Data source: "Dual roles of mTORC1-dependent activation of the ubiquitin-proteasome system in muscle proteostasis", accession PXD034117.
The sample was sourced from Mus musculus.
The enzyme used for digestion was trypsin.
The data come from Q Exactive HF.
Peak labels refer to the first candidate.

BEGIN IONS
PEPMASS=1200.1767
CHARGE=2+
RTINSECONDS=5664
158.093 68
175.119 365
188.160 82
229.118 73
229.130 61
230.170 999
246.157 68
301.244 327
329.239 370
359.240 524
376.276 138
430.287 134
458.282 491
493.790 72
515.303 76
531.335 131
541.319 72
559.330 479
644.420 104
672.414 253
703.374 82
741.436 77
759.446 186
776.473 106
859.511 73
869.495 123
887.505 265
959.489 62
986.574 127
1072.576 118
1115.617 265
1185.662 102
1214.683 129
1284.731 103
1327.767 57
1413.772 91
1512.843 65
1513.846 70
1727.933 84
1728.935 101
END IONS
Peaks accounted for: 175.119: y1 +R; 246.157: y2 +A; 359.240: y3 +I; 703.374: y7; 959.489: y9 +QQ; 1072.576: y10 +L; 1185.662: y11 +I; 1284.731: y12 +V; 1413.772: y13 +E; 1512.843: y14 +V; 1727.933: y16 +SQ; 329.239: b1 +[+229.1629]-V; 458.282: b2 +E; 559.330: b3 +T; 672.414: b4 +L; 759.446: b5 +S; 887.505: b6 +Q; 986.574: b7 +V; 1115.617: b8 +E; 1214.683: b9 +V; 1327.767: b10 +I; 158.093: y1-NH3; 229.130: y2-NH3; 541.319: b3-H2O; 741.436: b5-H2O; 869.495: b6-H2O; 301.244: a1; 430.287: a2; 531.335: a3; 644.420: a4; 859.511: a6; 229.118: int(VE); 230.170: intact tag; 1513.846: y14 isotope; 1728.935: y16 isotope
ID: [+229.1629]-VETLSQVEVILQQSAADIAR [0.99]
Modified residues: a TMT 6/10/11-plex tag on the N-terminus | Elemental formula: C101[13C]4H180N27[15N]O35 | Calculated monoisotopic mass: 2398.3270 Da | Precursor error: +4.9 ppm | Intensity explained: 93% | Bonds covered: 15 of 19 | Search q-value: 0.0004 | Species: Mus musculus | Precursor neutral mass: 2398.339 Da | Order taken from the database: S14-D17